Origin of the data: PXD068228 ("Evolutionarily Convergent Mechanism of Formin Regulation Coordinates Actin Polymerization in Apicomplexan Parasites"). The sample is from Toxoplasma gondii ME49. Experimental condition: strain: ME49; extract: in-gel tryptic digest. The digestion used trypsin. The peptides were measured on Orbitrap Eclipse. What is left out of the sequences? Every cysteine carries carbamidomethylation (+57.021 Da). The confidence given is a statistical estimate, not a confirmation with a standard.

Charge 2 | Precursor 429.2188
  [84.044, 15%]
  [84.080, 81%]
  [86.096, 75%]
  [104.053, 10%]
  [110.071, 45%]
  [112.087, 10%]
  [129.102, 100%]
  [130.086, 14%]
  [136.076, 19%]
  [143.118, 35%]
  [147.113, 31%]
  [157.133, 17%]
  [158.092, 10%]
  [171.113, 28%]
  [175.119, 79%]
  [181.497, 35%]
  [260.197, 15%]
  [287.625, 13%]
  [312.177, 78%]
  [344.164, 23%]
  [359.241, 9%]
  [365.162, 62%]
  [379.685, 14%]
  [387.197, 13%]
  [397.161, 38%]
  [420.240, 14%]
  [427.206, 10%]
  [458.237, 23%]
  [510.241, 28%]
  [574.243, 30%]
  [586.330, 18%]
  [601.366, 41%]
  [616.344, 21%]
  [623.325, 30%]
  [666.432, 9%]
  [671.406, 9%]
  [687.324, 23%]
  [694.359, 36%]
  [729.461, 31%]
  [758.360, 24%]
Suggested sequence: VALM[Oxidation]DHR - 99%
PTMs: oxidation on M4
Explained intensity: 49%
Organism: Toxoplasma gondii
Observed mass: 856.423 Da
Peaks accounted for:
86.10 → imm. L/I
104.05 → imm. M
110.07 → imm. H
112.09 → imm. R-NH3
143.12 → a2
158.09 → y1-NH3
171.11 → b2
175.12 → y1
287.63 → y4(2+)
312.18 → y2
344.16 → y5(2+)
379.69 → y6(2+)
427.21 → y3
510.24 → y4-CH4SO
574.24 → y4
623.33 → y5-CH4SO
687.32 → y5
694.36 → y6-CH4SO
758.36 → y6